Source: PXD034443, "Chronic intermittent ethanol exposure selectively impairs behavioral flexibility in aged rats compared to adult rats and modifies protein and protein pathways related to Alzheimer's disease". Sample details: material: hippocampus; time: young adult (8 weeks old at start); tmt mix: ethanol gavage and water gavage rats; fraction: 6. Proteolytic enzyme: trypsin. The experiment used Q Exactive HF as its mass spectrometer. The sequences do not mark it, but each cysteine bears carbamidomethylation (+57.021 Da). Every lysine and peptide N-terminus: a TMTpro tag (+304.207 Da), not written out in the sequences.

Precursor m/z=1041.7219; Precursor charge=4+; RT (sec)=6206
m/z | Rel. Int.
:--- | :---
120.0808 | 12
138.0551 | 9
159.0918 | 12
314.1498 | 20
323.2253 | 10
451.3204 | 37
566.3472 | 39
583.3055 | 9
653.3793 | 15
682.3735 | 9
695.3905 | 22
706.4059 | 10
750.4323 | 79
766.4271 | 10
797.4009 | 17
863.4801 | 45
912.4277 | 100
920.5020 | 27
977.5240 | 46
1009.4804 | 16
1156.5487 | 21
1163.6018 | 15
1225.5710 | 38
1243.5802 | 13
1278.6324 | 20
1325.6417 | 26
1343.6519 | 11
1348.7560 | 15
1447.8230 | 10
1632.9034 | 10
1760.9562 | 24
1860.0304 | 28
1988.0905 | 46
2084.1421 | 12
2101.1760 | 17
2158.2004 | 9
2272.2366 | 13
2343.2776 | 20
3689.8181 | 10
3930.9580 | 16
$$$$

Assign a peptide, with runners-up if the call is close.
YDVDDPFSVEEGFSYATEGESQEDWGGPAEDK (99%)

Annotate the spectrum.
120.0808 -> imm F | 159.0918 -> imm W | 451.3204 -> y1 | 566.3472 -> y2 | 583.3055 -> b2 | 682.3735 -> b3 | 695.3905 -> y3 | 766.4271 -> y4 | 797.4009 -> b4 | 863.4801 -> y5 | 912.4277 -> b5 | 920.5020 -> y6 | 977.5240 -> y7 | 1009.4804 -> b6 | 1156.5487 -> b7 | 1163.6018 -> y8 | 1225.5710 -> b8-H2O | 1243.5802 -> b8 | 1278.6324 -> y9

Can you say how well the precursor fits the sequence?
Compared with the calculated m/z (1041.7217), the error amounts to +0.2 ppm.

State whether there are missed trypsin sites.
None present.

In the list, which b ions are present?
b2, b3, b4, b5, b6, b7 and b8.